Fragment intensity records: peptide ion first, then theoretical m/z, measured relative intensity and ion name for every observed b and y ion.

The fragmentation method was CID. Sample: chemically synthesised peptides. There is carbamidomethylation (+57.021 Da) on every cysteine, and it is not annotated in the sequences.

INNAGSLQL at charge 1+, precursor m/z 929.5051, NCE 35
260.160;59 "y2"
342.177;157 "b3"
373.245;260 "y3"
413.214;557 "b4"
460.277;389 "y4"
470.236;664 "b5"
517.298;1404 "y5"
557.268;1531 "b6"
588.335;2419 "y6"
670.352;4748 "b7"
702.378;4956 "y7"
798.410;9999 "b8"
816.421;879 "y8"

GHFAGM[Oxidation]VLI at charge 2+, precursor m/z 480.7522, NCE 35
195.088;30 "b2"
207.100;4 "b4 2+"
245.186;1115 "y2"
309.129;17 "b6 2+"
342.156;637 "b3"
344.254;226 "y3"
358.663;1377 "b7 2+"
413.193;82 "b4"
415.205;9999 "b8 2+"
452.241;482 "y8 2+"
470.215;85 "b5"
491.290;41 "y4"
548.311;58 "y5"
617.250;271 "b6"
619.348;654 "y6"
716.318;3008 "b7"
766.417;47 "y7"
829.403;2046 "b8"

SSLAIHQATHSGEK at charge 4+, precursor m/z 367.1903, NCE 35
147.113;634 "y1"
167.092;6 "y3 2+"
175.071;705 "b2"
210.608;60 "y4 2+"
220.110;20 "y6 3+"
243.789;8 "y7 3+"
276.155;26 "y2"
279.138;71 "y5 2+"
286.475;54 "y8 3+"
288.155;102 "b3"
305.171;62 "b6 2+"
329.661;84 "y6 2+"
332.162;258 "y9 3+"
333.177;89 "y3"
369.201;2 "b7 2+"
369.856;68 "y10 3+"
378.528;17 "b11 3+"
393.535;2281 "y11 3+"
397.535;106 "b12 3+"
420.209;437 "y4"
429.209;199 "y8 2+"
431.230;9999 "y12 3+"
440.549;279 "b13 3+"
455.243;45 "b9 2+"
460.241;1494 "y13 3+"
472.277;170 "b5"
497.739;287 "y9 2+"
523.773;16 "b10 2+"
554.281;440 "y10 2+"
557.268;45 "y5"
567.289;12 "b11 2+"
589.799;521 "y11 2+"
595.799;4 "b12 2+"
609.336;8 "b6"
658.315;12 "y6"
660.321;4 "b13 2+"
729.353;6 "y7"
808.431;3 "b8"
857.411;7 "y8"
909.479;4 "b9"